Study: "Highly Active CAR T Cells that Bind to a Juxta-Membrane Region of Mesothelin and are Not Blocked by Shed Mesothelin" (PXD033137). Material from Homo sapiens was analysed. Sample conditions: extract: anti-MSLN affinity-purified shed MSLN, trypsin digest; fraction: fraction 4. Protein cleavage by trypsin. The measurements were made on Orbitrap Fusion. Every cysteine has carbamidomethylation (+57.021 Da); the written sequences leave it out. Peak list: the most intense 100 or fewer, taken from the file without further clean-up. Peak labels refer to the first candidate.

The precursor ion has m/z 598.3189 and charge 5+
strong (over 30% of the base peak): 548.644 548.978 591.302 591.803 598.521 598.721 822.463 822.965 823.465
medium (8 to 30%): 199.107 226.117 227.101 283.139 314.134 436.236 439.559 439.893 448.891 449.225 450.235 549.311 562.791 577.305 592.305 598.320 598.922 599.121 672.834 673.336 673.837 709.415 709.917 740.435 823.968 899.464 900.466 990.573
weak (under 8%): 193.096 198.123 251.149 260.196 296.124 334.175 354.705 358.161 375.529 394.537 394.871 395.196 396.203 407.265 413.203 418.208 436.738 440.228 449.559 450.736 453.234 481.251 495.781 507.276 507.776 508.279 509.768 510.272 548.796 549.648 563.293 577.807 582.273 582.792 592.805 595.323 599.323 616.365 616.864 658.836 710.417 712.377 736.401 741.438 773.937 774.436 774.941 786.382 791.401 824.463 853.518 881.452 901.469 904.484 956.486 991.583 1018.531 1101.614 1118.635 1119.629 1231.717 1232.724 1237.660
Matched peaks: y2 +LK at 260.196, y3 +F at 407.265, y6 +GYL at 740.435, y7 +L at 853.518, y8 +H at 990.573, y9 +Q at 1118.635, y10 +I at 1231.717, y10^2 at 616.365, y12^2 +SV at 709.415, y13^2 +E at 773.937, y14^2 +P at 822.463, y14^3 at 548.644, b6 at 736.401, b7 +Y at 899.464, b7^2 at 450.235, b9^2 +PQ at 562.791, b9^3 at 375.529, b10^2 +G at 591.302, b10^3 at 394.537, b11^2 +Y at 672.834, b11^3 at 448.891, y9-17 at 1101.614, b7-18 at 881.452, b10-17^2 at 582.792, precursor^5 at 598.320, int PQ-28 at 198.123, int PE-28 at 199.107, int PQ at 226.117, int PE at 227.101, int HL at 251.149, int PQG at 283.139, int PES-18 at 296.124, int PES at 314.134, int LGY at 334.175, int LDE at 358.161, int PESV at 413.203, b10^3 isotope at 394.871, b11^3 isotope at 449.225, b11^3 2nd isotope at 449.559, b7^2 isotope at 450.736, y14^3 isotope at 548.978, y14^3 2nd isotope at 549.311, y14^3 3rd isotope at 549.648, b9^2 isotope at 563.293, b10^2 isotope at 591.803, b10^2 2nd isotope at 592.305, b10^2 3rd isotope at 592.805, precursor^5 isotope at 598.521, precursor^5 2nd isotope at 598.721, precursor^5 3rd isotope at 598.922, y10^2 isotope at 616.864, b11^2 isotope at 673.336, b11^2 2nd isotope at 673.837, y12^2 isotope at 709.917, y12^2 2nd isotope at 710.417, y6 isotope at 741.438, y13^2 isotope at 774.436, y13^2 2nd isotope at 774.941, y14^2 isotope at 822.965, y14^2 2nd isotope at 823.465, y14^2 3rd isotope at 823.968, b7 isotope at 900.466, b7 2nd isotope at 901.469, y8 isotope at 991.583, y9 isotope at 1119.629, y10 isotope at 1232.724
Interpretation: HKLDELYPQGYPESVIQHLGYLFLK (0.99)
PTMs: none
Formula: C142H211N33O38
Calculated mass: 2986.5593 Da
Bond coverage: 14 of 24
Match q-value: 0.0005
Organism: Homo sapiens
Order not fixed by the main ion series: H1-L6, P8-Q9, S14-V15, G20-L22, L24-K25